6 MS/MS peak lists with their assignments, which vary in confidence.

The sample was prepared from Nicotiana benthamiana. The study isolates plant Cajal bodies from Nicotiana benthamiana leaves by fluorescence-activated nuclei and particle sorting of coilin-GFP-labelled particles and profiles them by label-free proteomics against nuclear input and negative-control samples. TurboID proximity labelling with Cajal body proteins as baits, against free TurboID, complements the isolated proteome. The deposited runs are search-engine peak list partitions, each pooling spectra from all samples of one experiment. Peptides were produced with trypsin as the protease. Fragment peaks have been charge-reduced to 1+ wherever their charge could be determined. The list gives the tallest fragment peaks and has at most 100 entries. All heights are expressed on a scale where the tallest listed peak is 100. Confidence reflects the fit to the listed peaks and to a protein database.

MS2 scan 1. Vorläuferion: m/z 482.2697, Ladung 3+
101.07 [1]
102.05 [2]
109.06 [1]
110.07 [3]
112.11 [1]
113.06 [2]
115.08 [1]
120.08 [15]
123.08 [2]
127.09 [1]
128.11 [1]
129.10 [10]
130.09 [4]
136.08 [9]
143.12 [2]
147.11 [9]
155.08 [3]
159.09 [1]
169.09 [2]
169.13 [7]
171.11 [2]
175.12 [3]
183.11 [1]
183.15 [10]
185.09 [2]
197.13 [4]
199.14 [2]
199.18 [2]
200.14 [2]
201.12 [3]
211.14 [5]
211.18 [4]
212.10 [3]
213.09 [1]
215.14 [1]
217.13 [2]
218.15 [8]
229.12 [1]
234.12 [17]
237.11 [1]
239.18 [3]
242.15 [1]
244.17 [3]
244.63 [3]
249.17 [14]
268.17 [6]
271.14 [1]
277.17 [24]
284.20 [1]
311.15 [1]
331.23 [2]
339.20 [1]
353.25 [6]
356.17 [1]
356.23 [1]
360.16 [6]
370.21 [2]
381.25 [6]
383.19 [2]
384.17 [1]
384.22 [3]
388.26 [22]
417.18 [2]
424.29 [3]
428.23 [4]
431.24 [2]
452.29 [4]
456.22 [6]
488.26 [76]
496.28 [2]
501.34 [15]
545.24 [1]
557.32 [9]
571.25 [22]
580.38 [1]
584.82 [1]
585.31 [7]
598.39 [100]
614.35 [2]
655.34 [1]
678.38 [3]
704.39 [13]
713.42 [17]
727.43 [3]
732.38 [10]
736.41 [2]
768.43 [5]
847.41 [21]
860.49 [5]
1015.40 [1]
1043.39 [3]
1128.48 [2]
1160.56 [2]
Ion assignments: 147.11 = y1 +K, 218.15 = y2 +A, 331.23 = y3 +L, 388.26 = y4 +G, 501.34 = y5 +L, 598.39 = y6 +P, 713.42 = y7 +D, 860.49 = y8 +F, 584.82 = y12²⁺, 277.17 = b2 +[Delta:H(2)C(2)]-LH, 431.24 = b4 +PG, 488.26 = b5 +G, 244.63 = b5²⁺, 585.31 = b6 +P, 732.38 = b7 +F, 847.41 = b8 +D, 129.10 = y1-H2O, 130.09 = y1-NH3, 200.14 = y2-H2O, 201.12 = y2-NH3, 112.11 = a1, 249.17 = a2, 557.32 = a6, 704.39 = a7, 127.09 = int PG-CO, 143.12 = int LG-CO, 155.08 = int PG, 171.11 = int LG, 183.15 = int PL-CO, 185.09 = int DP-CO, 211.14 = int PL, 212.10 = int PGG, 213.09 = int DP, 242.15 = int GLA, 268.17 = int PLG, 284.20 = int LGL, 360.16 = int PFD, 381.25 = int PLGL, 383.19 = int DPLG, 417.18 = int GPFD, 452.29 = int PLGLA, 456.22 = int PGGPF, 571.25 = int PGGPFD, 110.07 = immonium H, 120.08 = immonium F
Candidate: [Delta:H(2)C(2)]-LHPGGPFDPLGLAK
Confidence in the match: good, 85%
Matched intensity: 79%
Order not shown by the fragments: L1-H2, P3-G4

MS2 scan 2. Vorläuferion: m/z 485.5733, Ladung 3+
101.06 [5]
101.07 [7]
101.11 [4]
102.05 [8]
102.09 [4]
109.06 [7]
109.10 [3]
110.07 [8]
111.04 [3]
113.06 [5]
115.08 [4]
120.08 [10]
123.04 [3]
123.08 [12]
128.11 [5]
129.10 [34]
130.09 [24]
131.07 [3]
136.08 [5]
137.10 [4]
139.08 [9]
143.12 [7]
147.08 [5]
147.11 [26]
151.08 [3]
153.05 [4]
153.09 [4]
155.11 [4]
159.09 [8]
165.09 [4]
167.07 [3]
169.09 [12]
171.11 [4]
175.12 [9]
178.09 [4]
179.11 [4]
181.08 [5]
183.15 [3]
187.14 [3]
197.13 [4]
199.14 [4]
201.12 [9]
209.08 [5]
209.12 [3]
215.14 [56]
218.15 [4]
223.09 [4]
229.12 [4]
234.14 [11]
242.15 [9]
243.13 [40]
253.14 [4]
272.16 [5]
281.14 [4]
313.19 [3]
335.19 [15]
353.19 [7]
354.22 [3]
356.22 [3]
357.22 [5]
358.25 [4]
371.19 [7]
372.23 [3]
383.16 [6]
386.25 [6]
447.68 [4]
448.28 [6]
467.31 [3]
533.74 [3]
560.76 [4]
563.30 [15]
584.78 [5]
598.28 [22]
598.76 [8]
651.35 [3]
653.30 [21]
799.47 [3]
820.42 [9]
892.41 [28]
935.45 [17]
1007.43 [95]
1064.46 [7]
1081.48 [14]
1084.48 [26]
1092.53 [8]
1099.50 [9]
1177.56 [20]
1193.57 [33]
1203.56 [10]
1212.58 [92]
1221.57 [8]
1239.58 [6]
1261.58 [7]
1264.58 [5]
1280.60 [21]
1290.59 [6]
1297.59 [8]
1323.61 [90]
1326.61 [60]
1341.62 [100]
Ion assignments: 147.11 = y1 +K, 234.14 = y2 +S, 335.19 = y3 +T, 448.28 = y4 +I, 563.30 = y5 +D, 1099.50 = y10, 1212.58 = y11 +I, 1341.62 = y12 +E, 243.13 = b2 +LE, 356.22 = b3 +I, 892.41 = b8, 1007.43 = b9 +D, 1221.57 = b11 +IT, 129.10 = y1-H2O, 130.09 = y1-NH3, 109.06 = y2-NH3²⁺, 1081.48 = y10-H2O, 598.28 = y11-NH3²⁺, 1323.61 = y12-H2O, 1203.56 = b11-H2O, 1290.59 = b12-H2O, 215.14 = a2, 1193.57 = a11, 201.12 = int DI-CO, 229.12 = int DI, 242.15 = int IQ, 313.19 = int IQA, 371.19 = int EIQ, 101.07 = immonium Q, 101.11 = immonium K, 102.05 = immonium E
Candidate: LEIQAIADDITSK, carrying a calcium ion in place of two protons (+37.947 Da) at an undetermined site
Confidence in the match: good, 90%

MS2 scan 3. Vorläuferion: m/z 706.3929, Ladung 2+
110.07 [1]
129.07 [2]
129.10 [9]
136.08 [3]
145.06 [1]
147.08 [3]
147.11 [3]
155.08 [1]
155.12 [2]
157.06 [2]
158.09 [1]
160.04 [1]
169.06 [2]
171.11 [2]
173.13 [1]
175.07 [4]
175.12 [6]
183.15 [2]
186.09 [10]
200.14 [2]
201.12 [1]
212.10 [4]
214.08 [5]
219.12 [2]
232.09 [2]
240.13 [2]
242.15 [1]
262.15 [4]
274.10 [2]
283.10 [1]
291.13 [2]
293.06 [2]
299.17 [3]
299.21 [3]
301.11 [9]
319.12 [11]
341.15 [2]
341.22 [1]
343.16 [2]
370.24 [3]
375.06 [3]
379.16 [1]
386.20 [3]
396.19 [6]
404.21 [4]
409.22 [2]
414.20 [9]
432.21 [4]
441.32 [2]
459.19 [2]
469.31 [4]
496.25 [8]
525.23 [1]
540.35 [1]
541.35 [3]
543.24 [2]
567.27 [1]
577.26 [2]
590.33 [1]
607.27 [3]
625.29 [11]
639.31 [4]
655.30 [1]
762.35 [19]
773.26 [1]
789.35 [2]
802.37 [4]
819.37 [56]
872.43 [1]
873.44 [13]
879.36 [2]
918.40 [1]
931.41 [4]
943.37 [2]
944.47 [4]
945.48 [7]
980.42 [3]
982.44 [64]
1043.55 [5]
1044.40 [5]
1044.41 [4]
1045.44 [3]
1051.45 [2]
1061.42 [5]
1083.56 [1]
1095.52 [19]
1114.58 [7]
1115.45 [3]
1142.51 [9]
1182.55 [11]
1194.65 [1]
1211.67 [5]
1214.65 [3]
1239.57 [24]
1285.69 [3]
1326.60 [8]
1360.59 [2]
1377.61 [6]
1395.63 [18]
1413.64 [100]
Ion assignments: 147.11 = y1 +K, 872.43 = y8, 200.14 = b2 +KA, 299.21 = b3 +V, 370.24 = b4 +A, 469.31 = b5 +V, 540.35 = b6 +A, 129.10 = y1-H2O, 201.12 = y2-NH3, 441.32 = a5
Candidate: KAVAVAPADEELAK
Confidence in the match: tentative, 40%

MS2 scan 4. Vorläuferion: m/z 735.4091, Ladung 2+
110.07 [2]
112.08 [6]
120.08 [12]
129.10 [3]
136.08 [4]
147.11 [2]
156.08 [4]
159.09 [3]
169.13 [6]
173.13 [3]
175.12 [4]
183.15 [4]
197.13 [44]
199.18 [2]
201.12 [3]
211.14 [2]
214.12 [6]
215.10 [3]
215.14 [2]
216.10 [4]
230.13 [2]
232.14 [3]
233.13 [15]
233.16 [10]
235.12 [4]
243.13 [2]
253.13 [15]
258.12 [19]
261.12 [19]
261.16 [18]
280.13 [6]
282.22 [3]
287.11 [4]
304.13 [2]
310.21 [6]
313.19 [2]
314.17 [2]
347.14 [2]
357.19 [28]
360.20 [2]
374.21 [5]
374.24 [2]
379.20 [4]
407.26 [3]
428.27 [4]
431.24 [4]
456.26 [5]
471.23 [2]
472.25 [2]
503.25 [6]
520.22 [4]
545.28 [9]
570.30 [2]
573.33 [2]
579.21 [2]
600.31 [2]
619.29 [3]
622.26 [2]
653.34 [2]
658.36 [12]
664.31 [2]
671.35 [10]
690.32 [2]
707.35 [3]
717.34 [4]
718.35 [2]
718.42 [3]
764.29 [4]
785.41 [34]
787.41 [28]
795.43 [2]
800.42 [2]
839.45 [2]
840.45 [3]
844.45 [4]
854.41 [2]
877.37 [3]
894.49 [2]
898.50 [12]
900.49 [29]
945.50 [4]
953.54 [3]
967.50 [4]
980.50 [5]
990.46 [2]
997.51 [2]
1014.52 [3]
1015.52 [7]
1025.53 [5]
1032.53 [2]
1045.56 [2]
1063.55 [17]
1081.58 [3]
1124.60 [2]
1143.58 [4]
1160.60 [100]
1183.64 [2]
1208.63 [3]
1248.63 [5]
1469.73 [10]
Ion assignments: 175.12 = y1 +R, 232.14 = y2 +G, 360.20 = y3 +Q, 431.24 = y4 +A, 545.28 = y5 +N, 658.36 = y6 +L, 787.41 = y7 +E, 900.49 = y8 +I, 1063.55 = y9 +Y, 1160.60 = y10 +P, 197.13 = b2 +[Delta:H(2)C(2)]-LG, 310.21 = b3 +I, 407.26 = b4 +P, 1143.58 = y10-NH3, 169.13 = a2, 282.22 = a3, 374.21 = int IPY, 503.25 = int PYIE, 136.08 = immonium Y
Candidate: [Delta:H(2)C(2)]-LGIPYIELNAQGR
Confidence in the match: good, 85%
Matched intensity: 41%
Order not shown by the fragments: L1-G2

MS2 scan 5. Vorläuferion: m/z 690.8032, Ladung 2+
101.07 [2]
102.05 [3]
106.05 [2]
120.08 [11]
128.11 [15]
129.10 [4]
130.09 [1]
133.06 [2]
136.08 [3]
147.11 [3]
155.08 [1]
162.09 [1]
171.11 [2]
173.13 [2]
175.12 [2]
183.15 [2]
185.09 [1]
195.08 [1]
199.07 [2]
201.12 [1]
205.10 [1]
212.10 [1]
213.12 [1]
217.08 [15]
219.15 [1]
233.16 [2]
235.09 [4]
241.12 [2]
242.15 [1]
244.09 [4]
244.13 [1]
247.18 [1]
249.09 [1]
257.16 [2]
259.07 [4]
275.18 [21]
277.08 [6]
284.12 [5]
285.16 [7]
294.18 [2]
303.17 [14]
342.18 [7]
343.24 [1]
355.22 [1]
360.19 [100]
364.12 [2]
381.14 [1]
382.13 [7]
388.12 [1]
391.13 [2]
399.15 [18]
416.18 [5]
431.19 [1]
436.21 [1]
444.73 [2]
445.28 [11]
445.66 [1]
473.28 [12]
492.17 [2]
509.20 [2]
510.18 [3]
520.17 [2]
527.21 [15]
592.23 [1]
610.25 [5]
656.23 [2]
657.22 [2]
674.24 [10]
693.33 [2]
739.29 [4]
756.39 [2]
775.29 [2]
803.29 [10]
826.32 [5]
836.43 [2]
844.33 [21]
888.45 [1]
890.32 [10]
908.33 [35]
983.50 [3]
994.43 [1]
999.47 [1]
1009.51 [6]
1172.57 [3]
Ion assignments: 106.05 = y1 +S, 235.09 = y2 +E, 382.13 = y3 +M[Oxidation], 510.18 = y4 +Q, 908.33 = y8, 303.17 = b2 +[Acetyl]-IF, 360.19 = b3 +G, 473.28 = b4 +L, 756.39 = b7 +PGE, 999.47 = b9 +DQ, 217.08 = y2-H2O, 364.12 = y3-H2O, 492.17 = y4-H2O, 844.33 = y8-CH4SO, 890.32 = y8-H2O, 285.16 = b2-H2O, 342.18 = b3-H2O, 128.11 = a1, 275.18 = a2, 445.28 = a4, 155.08 = int PG, 171.11 = int GL, 205.10 = int FG, 244.09 = int DQ, 249.09 = int M[Oxidation]E-CO, 259.07 = int M[Oxidation]E-H2O, 277.08 = int M[Oxidation]E, 284.12 = int PGE, 391.13 = int DQM[Oxidation], 399.15 = int PGED, 520.17 = int EDQM[Oxidation], 527.21 = int PGEDQ, 674.24 = int PGEDQM[Oxidation], 101.07 = immonium Q, 102.05 = immonium E, 120.08 = immonium F
Candidate: [Acetyl]-IFGLPGEDQM[Oxidation]ES
Confidence in the match: good, 85%
Elemental formula: C59H89N13O23S
Matched intensity: 78%
Order not shown by the fragments: I1-F2, P5-E7

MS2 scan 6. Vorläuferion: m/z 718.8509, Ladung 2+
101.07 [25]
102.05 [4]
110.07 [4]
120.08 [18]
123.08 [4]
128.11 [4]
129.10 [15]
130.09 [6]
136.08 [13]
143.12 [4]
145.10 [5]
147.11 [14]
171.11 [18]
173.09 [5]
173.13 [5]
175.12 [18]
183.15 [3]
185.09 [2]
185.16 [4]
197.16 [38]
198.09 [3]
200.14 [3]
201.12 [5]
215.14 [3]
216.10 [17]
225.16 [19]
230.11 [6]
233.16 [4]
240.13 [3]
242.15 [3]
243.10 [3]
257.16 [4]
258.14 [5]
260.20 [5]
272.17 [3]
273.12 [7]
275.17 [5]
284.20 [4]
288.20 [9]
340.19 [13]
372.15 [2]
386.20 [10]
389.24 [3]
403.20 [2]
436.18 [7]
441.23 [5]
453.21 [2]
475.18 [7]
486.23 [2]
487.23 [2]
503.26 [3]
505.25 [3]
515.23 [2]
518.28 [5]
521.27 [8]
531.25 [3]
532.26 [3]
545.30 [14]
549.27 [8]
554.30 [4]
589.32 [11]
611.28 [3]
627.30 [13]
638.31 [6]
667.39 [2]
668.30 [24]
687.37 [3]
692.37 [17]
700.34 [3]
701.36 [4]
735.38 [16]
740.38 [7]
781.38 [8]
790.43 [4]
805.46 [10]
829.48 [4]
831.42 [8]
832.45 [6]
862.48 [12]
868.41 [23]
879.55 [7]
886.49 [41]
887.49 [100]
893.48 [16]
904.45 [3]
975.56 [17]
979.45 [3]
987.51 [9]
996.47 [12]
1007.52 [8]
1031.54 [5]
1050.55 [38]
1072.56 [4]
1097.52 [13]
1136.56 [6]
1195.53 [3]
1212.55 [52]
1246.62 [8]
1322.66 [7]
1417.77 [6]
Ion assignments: 175.12 = y1 +R, 453.21 = y3 +YD, 611.28 = y5 +SA, 668.30 = y6 +G, 781.38 = y7 +I, 868.41 = y8 +S, 996.47 = y9 +Q, 1097.52 = y10 +T, 549.27 = y10²⁺, 1212.55 = y11 +D, 225.16 = b2 +[Delta:H(2)C(2)]-VV, 340.19 = b3 +D, 441.23 = b4 +T, 273.12 = y2-NH3, 436.18 = y3-NH3, 979.45 = y9-NH3, 1195.53 = y11-NH3, 638.31 = b6-H2O, 197.16 = a2, 198.09 = int GSA-H2O, 216.10 = int GSA, 240.13 = int SIG-H2O, 258.14 = int SIG, 386.20 = int QSIG, 101.07 = immonium Q, 136.08 = immonium Y
Candidate: [Delta:H(2)C(2)]-VVDTQSIGSAYDR
Confidence in the match: fair, 80%